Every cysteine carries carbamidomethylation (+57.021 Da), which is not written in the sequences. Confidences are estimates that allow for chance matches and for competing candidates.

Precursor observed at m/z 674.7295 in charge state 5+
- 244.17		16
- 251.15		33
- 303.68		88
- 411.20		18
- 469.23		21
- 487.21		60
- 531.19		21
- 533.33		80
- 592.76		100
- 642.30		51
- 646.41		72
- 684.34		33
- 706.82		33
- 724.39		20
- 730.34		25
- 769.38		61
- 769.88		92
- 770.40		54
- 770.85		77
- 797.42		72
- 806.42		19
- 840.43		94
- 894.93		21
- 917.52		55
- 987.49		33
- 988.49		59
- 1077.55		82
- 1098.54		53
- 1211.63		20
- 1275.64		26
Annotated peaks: y(5) at 533.33, y(6) at 646.41, y(9) at 917.52, y(10) at 1077.55, b(10)^2 at 592.76, b(11)^2 at 642.30, b(12)^2 at 706.82, b(13)^2 at 770.85, internal-PTCGD at 531.19
ID: NPHHHGFLEDVEQVNLNNPTCGDVISLSVK (confidence 90%)
Elemental formula: C145H225N43O48S
Calculated mass: 3368.6208 Da
Mass error: -2.9 ppm
Intensity explained: 38%
Bonds covered: 8 of 29
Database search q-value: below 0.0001
Protein: SUF system NifU family Fe-S cluster assembly protein (IGS65_006570, A0AAX1K1Z6)
Location: 20-49
Taxon: Streptococcus mutans
Order not shown by the fragments: N1-D10, V14-T20, G22-V24, S26-K30

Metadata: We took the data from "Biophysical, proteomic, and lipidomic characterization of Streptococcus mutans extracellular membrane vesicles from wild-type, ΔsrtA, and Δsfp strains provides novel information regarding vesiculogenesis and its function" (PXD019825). The sample was prepared from Streptococcus mutans serotype C. Conditions of this sample: material: cytoplasmic membrane; medium: Terleckyj defined medium; genotype: wild type. Enzyme used for proteolysis: trypsin. MS instrument: Q Exactive HF.